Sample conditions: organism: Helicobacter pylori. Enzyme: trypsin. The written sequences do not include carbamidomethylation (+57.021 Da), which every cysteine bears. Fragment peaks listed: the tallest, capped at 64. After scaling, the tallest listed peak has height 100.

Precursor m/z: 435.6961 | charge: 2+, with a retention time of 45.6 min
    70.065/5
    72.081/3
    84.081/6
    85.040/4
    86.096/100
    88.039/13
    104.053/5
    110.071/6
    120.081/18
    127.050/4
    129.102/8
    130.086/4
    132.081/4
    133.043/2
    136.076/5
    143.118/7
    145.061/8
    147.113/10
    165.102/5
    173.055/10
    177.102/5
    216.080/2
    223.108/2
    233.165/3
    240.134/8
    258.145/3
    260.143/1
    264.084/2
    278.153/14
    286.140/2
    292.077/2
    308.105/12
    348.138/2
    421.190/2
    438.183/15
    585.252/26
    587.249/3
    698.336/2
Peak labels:
* 84.081 = imm. K-NH3
* 86.096 = imm. L/I
* 88.039 = a1
* 104.053 = imm. M
* 120.081 = imm. F
* 129.102 = y1-H2O
* 130.086 = y1-NH3
* 133.043 = imm. C(cam)
* 145.061 = a2
* 147.113 = y1
* 173.055 = b2
* 258.145 = a3
* 260.143 = y2-H2O
* 264.084 = int(CM-CO)
* 278.153 = y2
* 286.140 = b3
* 292.077 = int(CM)
* 308.105 = int(FC)
* 421.190 = int(LFC)
* 438.183 = y3
* 585.252 = y4
* 698.336 = y5
Putative IDs:
- DGLFCMK: 99%
Modifications: only the fixed ones | Monoisotopic mass: 869.3775 Da | Precursor mass error: +0.1 ppm | Explained intensity: 80% | Cleavages seen: 5 of 6 | Source protein: Bifunctional DNA-directed RNA polymerase subunit beta-beta' (rpoBC, O25806) | Protein positions: 1433-1439 | Observed mass: 869.378 Da | Residues the ladder does not order: D1-G2